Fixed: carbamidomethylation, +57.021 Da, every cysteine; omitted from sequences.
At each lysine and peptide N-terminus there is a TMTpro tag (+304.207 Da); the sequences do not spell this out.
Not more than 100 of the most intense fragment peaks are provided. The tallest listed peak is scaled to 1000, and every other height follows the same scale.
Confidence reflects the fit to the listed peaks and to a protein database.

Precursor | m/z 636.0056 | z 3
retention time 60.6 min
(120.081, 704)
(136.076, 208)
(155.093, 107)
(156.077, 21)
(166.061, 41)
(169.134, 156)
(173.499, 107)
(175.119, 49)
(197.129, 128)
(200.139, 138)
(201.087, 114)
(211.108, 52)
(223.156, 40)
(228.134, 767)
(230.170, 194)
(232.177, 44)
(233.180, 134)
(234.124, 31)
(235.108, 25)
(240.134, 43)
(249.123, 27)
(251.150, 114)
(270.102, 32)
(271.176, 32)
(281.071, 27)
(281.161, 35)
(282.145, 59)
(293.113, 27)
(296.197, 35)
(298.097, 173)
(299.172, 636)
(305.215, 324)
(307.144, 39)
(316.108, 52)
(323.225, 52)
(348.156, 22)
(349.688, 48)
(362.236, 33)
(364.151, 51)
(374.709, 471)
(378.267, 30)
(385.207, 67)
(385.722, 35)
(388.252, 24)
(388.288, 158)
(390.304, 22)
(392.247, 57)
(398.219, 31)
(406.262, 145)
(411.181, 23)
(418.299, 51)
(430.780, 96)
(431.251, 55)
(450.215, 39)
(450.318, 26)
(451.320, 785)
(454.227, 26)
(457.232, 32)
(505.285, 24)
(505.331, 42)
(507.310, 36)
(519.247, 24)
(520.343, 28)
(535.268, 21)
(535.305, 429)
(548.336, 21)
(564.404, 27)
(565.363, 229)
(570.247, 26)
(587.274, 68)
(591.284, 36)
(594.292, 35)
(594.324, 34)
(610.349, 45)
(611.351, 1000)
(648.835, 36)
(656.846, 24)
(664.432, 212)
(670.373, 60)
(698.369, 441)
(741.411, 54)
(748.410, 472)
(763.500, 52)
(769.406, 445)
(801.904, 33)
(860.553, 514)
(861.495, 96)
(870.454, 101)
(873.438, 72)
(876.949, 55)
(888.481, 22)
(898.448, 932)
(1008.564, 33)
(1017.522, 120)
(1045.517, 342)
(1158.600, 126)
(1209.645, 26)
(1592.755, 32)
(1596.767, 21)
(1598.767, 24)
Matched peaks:
  451.320 y1 +K
  611.351 y2 +C
  748.410 y3 +H
  374.709 y3²⁺
  861.495 y4 +L
  431.251 y4²⁺
  1008.564 y5 +F
  406.262 b1 +T
  535.305 b2 +E
  698.369 b3 +Y
  769.406 b4 +A
  898.448 b5 +E
  1045.517 b6 +F
  1158.600 b7 +L
  594.324 y2-NH3
  378.267 a1
  507.310 a2
  670.373 a3
  741.411 a4
  870.454 a5
  1017.522 a6
  201.087 int. AE
  223.156 int. LH-CO
  235.108 int. YA
  251.150 int. LH
  270.102 int. HC-CO
  293.113 int. EY
  298.097 int. HC
  348.156 int. AEF
  364.151 int. EYA
  398.219 int. FLH
  411.181 int. LHC
  120.081 imm. F
  136.076 imm. Y
  305.215 intact tag
Assignment: TEYAEFLHCK, probability 0.99
Molecular formula: C74[13C]14H134N16[15N]4O24S; Explained intensity: 60%; Bond coverage: 9 of 9; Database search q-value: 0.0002; Observed mass: 1904.995 Da

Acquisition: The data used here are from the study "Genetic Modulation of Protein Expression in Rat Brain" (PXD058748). The material is from Rattus norvegicus. The sample: material: whole brain. The protease used was trypsin. Which instrument and fragmentation? Orbitrap Fusion and HCD.